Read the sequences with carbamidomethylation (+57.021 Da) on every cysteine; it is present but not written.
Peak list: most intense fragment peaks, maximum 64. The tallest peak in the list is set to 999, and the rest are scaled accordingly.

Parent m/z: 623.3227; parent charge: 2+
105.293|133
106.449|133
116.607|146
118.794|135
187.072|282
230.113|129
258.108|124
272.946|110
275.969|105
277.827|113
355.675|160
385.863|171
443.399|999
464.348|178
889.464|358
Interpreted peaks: 889.464: y9; 187.072: b2; 258.108: b3; 230.113: a3
What it could be:
1) EGAVGSALGLDEK (0.90)
Molecular formula: C52H88N14O21
Precursor error: +4.8 ppm
Bonds covered: 3 of 12
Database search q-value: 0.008
Protein match: Glycine/betaine/sarcosine/D-proline reductase family selenoprotein B (HMPREF9195_01330, A0AA87NRX0)
Residues: 29-41
Measured neutral mass: 1244.631 Da
Residues whose order the peaks leave open: E1-G2, G5-K13

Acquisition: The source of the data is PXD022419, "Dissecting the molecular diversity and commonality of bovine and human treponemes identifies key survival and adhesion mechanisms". Sample details: material: cell pellet. For digestion, trypsin was used. Measured on Q Exactive.